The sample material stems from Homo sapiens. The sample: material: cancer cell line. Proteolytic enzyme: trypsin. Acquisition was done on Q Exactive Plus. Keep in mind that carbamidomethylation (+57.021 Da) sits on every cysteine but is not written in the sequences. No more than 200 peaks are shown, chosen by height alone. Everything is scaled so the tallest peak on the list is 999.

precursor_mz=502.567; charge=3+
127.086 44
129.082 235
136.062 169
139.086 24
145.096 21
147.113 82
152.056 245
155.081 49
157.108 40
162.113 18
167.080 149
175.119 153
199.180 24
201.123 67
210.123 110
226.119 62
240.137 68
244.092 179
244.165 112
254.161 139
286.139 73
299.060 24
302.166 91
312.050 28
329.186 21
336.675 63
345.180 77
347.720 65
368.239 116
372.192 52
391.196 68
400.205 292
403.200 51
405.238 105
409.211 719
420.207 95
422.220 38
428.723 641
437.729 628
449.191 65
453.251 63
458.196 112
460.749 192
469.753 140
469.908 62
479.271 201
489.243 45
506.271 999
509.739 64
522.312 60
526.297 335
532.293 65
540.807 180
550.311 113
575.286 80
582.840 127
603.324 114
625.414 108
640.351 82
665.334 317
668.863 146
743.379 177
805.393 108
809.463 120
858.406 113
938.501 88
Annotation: {"157.11": "y1-H2O", "175.12": "y1", "240.14": "b4++", "254.16": "b2", "302.17": "y5++", "336.68": "y6-H3PO4++", "372.19": "y7-H3PO4++", "403.20": "b8-H3PO4++", "469.91": "precursor-H3PO4+++", "479.27": "b4", "489.24": "y4-NH3", "506.27": "y4", "522.31": "a5", "532.29": "b5-H2O", "550.31": "b5", "603.32": "y5", "665.33": "b6", "743.38": "y7-H3PO4", "805.39": "b8-H3PO4", "858.41": "y8-H3PO4"}
Putative peptide: RPPQADAS(+79.97)PPYAR
ID confidence: near certain, 99%
PTMs: phosphorylation on S8
Calculated mass: 1504.6824 Da
Backbone bonds with an ion: 7 of 12
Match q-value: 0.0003
Order taken from the database: R1-P2, P3-Q4, A7-S8, P10-A12